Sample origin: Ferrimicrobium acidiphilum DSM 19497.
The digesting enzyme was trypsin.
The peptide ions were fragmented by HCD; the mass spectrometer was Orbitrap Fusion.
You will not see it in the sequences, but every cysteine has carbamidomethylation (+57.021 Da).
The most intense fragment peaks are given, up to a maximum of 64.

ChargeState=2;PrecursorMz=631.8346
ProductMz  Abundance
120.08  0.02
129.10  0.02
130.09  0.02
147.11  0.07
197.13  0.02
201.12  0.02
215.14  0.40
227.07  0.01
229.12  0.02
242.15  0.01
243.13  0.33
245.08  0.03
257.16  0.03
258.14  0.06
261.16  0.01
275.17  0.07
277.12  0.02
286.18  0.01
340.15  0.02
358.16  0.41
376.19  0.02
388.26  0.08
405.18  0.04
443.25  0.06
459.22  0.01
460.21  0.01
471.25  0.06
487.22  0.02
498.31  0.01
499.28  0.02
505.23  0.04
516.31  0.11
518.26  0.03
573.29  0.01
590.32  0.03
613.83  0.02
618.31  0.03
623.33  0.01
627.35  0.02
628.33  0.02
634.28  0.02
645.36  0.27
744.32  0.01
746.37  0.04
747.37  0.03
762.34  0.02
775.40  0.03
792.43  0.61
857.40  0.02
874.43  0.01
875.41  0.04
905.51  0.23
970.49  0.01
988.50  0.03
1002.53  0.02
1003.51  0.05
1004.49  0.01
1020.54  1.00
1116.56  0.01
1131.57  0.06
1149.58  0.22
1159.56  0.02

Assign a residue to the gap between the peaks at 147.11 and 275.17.
Spacing 128.06 -> glutamine (Q), residue mass 128.06.

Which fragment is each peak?
| m/z | ion |
|---|---|
| 120.08 | Imm-F |
| 129.10 | y1-H2O |
| 130.09 | y1-NH3 |
| 147.11 | y1 |
| 201.12 | int DL-CO |
| 215.14 | a2 |
| 227.07 | int ED-H2O |
| 229.12 | int DL |
| 242.15 | int QI |
| 243.13 | b2 |
| 245.08 | int ED |
| 257.16 | y2-H2O |
| 258.14 | y2-NH3 |
| 261.16 | int LF |
| 275.17 | y2 |
| 277.12 | int FE |
| 340.15 | b3-H2O |
| 358.16 | b3 |
| 376.19 | int DLF |
| 388.26 | y3 |
| 405.18 | int FEQ |
| 443.25 | a4 |
| 471.25 | b4 |
| 498.31 | y4-H2O |
| 499.28 | y4-NH3 |
| 505.23 | int EDLF |
| 516.31 | y4 |
| 518.26 | int LFEQ |
| 590.32 | a5 |
| 618.31 | b5 |
| 623.33 | precursor-NH3 2+ |
| 627.35 | y5-H2O |
| 628.33 | y5-NH3 |
| 645.36 | y5 |
| 775.40 | y6-NH3 |
| 792.43 | y6 |
| 857.40 | b7-H2O |
| 875.41 | b7 |
| 905.51 | y7 |
| 970.49 | b8-H2O |
| 988.50 | b8 |
| 1002.53 | y8-H2O |
| 1003.51 | y8-NH3 |
| 1020.54 | y8 |
| 1116.56 | b9 |
| 1131.57 | y9-H2O |
| 1149.58 | y9 |

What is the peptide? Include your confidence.
LEDLFEQIQK - 99%